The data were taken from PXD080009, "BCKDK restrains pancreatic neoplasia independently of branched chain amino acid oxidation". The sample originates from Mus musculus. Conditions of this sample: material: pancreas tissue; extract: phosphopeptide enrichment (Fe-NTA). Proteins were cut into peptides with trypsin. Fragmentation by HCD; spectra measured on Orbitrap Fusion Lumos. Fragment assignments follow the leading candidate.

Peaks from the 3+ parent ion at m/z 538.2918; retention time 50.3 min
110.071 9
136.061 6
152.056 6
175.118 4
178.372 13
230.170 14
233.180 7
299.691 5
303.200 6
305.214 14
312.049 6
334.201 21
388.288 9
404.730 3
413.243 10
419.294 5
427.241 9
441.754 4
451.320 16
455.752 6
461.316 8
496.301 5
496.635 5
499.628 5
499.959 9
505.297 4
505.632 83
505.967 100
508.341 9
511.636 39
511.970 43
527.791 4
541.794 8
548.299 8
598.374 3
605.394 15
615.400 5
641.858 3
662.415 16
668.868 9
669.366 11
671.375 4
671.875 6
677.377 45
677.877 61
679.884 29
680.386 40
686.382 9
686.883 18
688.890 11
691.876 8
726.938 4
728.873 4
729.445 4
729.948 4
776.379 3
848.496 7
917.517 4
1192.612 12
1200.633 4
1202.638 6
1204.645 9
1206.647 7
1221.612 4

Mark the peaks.
y1 = 451.320; y2 = 508.341; y3 = 605.394; y3++ = 303.200; y4 = 662.415; y5 = 848.496; b1 = 461.316; b2 = 598.374; b2++ = 299.691; y6-H3PO4 = 917.517; y7-H3PO4++ = 527.791; b3-H3PO4++ = 334.201; b4-H3PO4++ = 427.241; b5-H3PO4++ = 455.752; precursor-H3PO4+++ = 505.632; immonium H = 110.071; tag ion = 305.214; precursor-H3PO4+++ isotope = 505.967

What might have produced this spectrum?
(+304.21)-RHS(+79.97)WGPGK(+304.21)
Conf.: confident, 99%